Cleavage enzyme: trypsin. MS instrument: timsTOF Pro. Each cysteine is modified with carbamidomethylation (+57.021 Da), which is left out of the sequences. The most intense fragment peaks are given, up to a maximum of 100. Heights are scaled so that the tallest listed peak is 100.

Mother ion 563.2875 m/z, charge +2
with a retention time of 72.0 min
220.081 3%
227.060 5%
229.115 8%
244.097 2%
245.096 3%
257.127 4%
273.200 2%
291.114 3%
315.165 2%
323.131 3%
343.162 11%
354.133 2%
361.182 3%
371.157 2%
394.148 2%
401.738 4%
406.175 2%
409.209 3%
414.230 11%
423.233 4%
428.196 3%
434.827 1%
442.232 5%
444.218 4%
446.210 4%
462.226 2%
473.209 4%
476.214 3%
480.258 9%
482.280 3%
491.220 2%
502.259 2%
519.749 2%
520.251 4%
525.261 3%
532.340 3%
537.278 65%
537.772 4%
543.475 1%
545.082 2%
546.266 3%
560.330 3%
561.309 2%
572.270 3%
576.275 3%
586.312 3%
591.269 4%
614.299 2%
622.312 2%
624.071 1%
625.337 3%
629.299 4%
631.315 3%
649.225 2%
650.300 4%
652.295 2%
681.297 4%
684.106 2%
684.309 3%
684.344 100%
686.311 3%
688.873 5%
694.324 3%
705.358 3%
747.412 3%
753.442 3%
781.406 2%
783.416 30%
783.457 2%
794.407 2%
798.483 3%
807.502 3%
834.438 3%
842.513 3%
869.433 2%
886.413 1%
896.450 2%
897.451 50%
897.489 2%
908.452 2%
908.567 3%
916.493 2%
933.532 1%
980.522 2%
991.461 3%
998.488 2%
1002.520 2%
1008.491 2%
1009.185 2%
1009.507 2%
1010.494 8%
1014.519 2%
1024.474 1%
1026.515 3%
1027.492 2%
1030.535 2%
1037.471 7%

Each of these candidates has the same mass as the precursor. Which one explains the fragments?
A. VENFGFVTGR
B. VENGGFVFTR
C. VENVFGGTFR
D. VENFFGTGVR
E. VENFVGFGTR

Which one? C, VENVFGGTFR. The number of matched b and y ions is 6 for A, 6 for B, 10 for C, 6 for D and 7 for E.

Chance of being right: 99%
Annotated peaks: [(229.115, "b2"), (315.165, "a3"), (343.162, "b3"), (423.233, "y3"), (442.232, "b4"), (480.258, "y4"), (520.251, "y5-NH3"), (537.278, "y5"), (572.270, "b5-NH3"), (629.299, "b6-NH3"), (684.344, "y6"), (686.311, "b7-NH3"), (783.416, "y7"), (897.451, "y8"), (1008.491, "y9-H2O"), (1026.515, "y9")]